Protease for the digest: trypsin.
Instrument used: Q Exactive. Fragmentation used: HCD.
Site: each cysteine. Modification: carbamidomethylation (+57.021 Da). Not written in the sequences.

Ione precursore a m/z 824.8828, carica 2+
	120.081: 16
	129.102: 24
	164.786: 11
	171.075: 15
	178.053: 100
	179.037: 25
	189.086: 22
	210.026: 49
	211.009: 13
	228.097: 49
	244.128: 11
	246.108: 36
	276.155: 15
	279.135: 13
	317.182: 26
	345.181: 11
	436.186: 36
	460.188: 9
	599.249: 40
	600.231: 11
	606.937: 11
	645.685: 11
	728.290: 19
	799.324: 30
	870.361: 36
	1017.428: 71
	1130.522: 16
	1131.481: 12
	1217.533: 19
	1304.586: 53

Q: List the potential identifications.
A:
* TSGVSSIFAAEYCEK - 0.99

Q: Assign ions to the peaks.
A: 120.081 -> immonium F; 129.102 -> y1-H2O; 171.075 -> b2-H2O; 189.086 -> b2; 228.097 -> b3-H2O; 244.128 -> internal SGV; 246.108 -> b3; 276.155 -> y2; 317.182 -> a4; 345.181 -> b4; 436.186 -> y3; 599.249 -> y4; 728.290 -> y5; 799.324 -> y6; 870.361 -> y7; 1017.428 -> y8; 1130.522 -> y9; 1217.533 -> y10; 1304.586 -> y11

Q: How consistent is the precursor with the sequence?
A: The error is +3.6 ppm, given a calculated m/z of 824.8798.